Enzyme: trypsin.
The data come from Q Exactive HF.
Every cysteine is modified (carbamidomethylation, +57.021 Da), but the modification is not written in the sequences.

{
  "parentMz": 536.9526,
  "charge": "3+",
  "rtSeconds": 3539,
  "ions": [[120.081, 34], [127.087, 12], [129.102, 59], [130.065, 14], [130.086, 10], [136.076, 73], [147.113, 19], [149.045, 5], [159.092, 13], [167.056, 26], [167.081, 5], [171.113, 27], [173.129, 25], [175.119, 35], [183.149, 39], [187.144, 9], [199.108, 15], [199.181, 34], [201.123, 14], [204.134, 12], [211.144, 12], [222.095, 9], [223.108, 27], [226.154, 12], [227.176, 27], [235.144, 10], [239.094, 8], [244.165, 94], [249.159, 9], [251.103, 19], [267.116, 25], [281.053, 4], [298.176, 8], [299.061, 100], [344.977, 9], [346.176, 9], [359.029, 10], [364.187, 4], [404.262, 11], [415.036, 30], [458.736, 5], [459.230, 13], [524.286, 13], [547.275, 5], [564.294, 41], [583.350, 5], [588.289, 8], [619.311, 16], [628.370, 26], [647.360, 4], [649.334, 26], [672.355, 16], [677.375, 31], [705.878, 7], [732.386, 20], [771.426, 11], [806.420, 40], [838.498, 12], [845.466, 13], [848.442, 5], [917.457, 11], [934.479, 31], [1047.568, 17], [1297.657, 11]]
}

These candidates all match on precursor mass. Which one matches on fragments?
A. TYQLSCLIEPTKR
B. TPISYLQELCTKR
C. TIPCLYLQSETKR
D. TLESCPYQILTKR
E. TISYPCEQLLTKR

B, that is, TPISYLQELCTKR. How many b and y ions does each candidate match? 2 for A, 12 for B, 4 for C, 2 for D and 4 for E.

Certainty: 99%
Interpreted peaks:
ion	m/z
immonium Y	136.08
a2	171.11
y1	175.12
b2	199.11
int. PIS	298.18
int. ISY-H2O	346.18
int. ISY	364.19
y3	404.26
y7-H2O^2+	458.74
y7-NH3^2+	459.23
y8^2+	524.29
y4	564.29
y10^2+	649.33
y5	677.38
y11^2+	705.88
y6	806.42
y7-NH3	917.46
y7	934.48
y8	1047.57
y10	1297.66